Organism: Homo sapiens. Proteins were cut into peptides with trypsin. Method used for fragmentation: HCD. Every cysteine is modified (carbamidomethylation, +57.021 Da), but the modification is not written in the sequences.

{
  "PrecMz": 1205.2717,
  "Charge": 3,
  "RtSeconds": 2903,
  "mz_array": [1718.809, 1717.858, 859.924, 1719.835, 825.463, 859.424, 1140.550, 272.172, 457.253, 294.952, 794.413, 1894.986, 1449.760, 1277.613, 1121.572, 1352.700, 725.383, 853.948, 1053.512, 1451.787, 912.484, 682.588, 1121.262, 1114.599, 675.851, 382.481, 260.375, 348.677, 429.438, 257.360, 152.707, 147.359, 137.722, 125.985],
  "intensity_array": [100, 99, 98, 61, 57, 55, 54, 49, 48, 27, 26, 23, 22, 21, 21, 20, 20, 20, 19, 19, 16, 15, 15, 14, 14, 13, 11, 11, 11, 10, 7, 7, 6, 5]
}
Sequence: RQPN[Deamidated]ISVMQSPLVGVTSTPGTGQSMFSPASIGQPR, probability 40%; or RQ[Deamidated]PNISVMQSPLVGVTSTPGTGQSMFSPASIGQPR, probability 25%; or RQPNISVMQ[Deamidated]SPLVGVTSTPGTGQSMFSPASIGQPR, probability 25%
These differ only in where the modification sits.
From protein: Nucleoporin NUP35 (NUP35, Q8NFH5)
Residues: 112-146
Taxon: Homo sapiens
Interpreted peaks for the leading candidate: 272.172 [y2], 457.253 [y4], 825.463 [y8], 859.424 [y17++], 859.924 [y17++ isotope], 912.484 [y9], 1053.512 [y21++], 1277.613 [y12], 1352.700 [b12], 1451.787 [b13], 1717.858 [y17]